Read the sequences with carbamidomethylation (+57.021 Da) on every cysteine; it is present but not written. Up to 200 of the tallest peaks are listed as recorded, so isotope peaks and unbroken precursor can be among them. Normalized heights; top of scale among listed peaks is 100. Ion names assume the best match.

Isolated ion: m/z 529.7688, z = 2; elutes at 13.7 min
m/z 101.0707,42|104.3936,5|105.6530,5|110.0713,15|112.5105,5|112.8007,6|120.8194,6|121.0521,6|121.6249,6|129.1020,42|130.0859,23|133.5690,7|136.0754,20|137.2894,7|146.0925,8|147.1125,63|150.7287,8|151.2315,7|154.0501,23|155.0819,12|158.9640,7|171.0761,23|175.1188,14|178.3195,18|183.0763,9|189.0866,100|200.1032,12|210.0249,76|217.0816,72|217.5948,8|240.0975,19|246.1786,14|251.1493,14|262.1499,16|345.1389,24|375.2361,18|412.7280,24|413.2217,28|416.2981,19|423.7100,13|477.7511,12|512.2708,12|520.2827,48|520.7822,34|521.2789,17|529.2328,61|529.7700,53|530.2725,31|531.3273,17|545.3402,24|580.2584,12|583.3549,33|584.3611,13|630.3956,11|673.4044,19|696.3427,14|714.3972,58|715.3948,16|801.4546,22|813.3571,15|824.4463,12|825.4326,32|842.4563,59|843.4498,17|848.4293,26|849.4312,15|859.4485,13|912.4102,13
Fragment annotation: 189.09 is a2; 217.08 is b2; 147.11 is y1; 842.46 is y7; 714.40 is y6; 529.77 is precursor^2; 101.07 is imm. Q; 129.10 is y1-H2O; 583.35 is y5; 825.43 is y7-NH3; 530.27 is precursor^2 isotope; 413.22 is y7-NH3^2; 412.73 is y7-H2O^2; 345.14 is b3; 130.09 is y1-NH3; 715.39 is y6 isotope; 110.07 is imm. H; 813.36 is b7; 246.18 is y2; 251.15 is internal-HL; 584.36 is y5 isotope; 912.41 is b8; 824.45 is y7-H2O
Top candidate: SEQMSHLVK (prob. 0.98)
Formula: C44H75N13O15S; Precursor error: +0.4 ppm; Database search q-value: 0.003; Observed mass: 1057.523 Da; Residues the ladder does not order: S1-E2, S5-L7

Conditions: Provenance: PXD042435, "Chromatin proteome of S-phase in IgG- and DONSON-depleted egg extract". Organism: Xenopus laevis. Experimental condition: material: egg extract replicating chromatin; fraction: band 07. Protease used: trypsin. Recorded on Orbitrap Fusion Lumos.